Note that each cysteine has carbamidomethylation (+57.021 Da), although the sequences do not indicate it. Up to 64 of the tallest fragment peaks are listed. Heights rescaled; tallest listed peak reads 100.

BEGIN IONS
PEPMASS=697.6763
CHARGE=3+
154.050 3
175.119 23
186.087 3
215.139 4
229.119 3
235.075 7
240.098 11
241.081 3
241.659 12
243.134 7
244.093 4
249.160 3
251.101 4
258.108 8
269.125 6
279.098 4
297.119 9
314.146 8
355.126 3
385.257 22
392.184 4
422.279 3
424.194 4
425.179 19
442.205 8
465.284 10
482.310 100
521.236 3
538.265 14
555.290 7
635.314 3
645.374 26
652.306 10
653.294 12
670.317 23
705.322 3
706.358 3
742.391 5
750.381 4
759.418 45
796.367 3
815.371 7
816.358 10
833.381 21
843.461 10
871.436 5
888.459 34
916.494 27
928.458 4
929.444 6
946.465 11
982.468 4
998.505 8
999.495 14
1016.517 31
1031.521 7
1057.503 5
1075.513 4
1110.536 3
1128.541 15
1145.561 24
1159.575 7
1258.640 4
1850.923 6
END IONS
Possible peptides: {"QGGAQIDYLEQENYPPLR": "99%"}
Formula: C92H139N25O31; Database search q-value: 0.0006; Protein: 3-phosphoshikimate 1-carboxyvinyltransferase (aroA, A0AAW6S159); Protein positions: 135-152; Measured neutral mass: 2090.007 Da; Order not fixed by the main ion series: Q1-G2, G3-A4, P16-L17
Peak assignments:
y1	175.119
y3	385.257
y4	482.310
y4^2	241.659
y5	645.374
y6	759.418
y7	888.459
y8	1016.517
y9	1145.561
y10	1258.640
b2	186.087
b4	314.146
b5	442.205
b6	555.290
b7	670.317
b8	833.381
b9	946.465
b10	1075.513
y4-17	465.284
y6-17	742.391
y7-17	871.436
y8-18	998.505
y8-17	999.495
y9-17	1128.541
b4-17	297.119
b5-18	424.194
b5-17	425.179
b6-17	538.265
b7-18	652.306
b7-17	653.294
b8-18	815.371
b8-17	816.358
b9-18	928.458
b9-17	929.444
b10-18	1057.503
internal LE-28	215.139
internal ID	229.119
internal EQ-18	240.098
internal LE	243.134
internal EN	244.093
internal DY-28	251.101
internal EQ	258.108
internal DY	279.098
internal IDY	392.184

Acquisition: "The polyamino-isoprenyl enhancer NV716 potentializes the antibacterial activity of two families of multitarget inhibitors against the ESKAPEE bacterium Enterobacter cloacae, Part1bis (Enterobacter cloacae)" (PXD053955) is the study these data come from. This sample is of Enterobacter cloacae origin. Conditions of this sample: strain: ATCC 23355; material: cell lysate; extract: streptavidin enrichment of click-labelled proteins. Proteins were subjected to digestion with trypsin. The data come from Q Exactive Plus. The peak lists were processed by MaxQuant, which moves fragments of known charge to their 1+ m/z.